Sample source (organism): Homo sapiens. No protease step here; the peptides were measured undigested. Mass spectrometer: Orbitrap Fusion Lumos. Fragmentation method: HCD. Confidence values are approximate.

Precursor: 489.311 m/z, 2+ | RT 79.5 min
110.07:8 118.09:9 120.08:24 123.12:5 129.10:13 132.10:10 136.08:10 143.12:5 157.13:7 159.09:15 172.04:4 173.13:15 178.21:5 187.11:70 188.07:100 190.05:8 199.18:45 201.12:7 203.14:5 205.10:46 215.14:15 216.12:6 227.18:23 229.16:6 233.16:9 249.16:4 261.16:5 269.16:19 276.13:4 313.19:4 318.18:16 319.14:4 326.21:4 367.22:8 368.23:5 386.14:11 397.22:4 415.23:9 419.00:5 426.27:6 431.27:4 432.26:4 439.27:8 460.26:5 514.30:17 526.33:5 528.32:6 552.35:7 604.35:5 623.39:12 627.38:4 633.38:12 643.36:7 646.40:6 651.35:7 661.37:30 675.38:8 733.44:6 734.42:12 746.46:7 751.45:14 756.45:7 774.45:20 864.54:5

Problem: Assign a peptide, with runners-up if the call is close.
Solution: ILQALAVHL
Confidence: 0.99
Lower-ranked matches: nothing close

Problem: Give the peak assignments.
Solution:
- 132.10: y1
- 269.16: y2
- 368.23: y3
- 439.27: y4
- 552.35: y5
- 623.39: y6
- 751.45: y7
- 864.54: y8
- 227.18: b2
- 426.27: b4
- 734.42: y7-NH3
- 199.18: a2
- 313.19: int(LQA)
- 110.07: imm. H

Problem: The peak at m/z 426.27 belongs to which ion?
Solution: mz=426.27; ion=b4; description=the first 4 residues (ILQA), charge 1+

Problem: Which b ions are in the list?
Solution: b2 and b4.

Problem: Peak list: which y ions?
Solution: y1, y2, y3, y4, y5, y6, y7 and y8.

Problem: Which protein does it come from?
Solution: ADP-ribosylhydrolase ARH3 (ADPRS, Q9NX46), residues 192 to 200.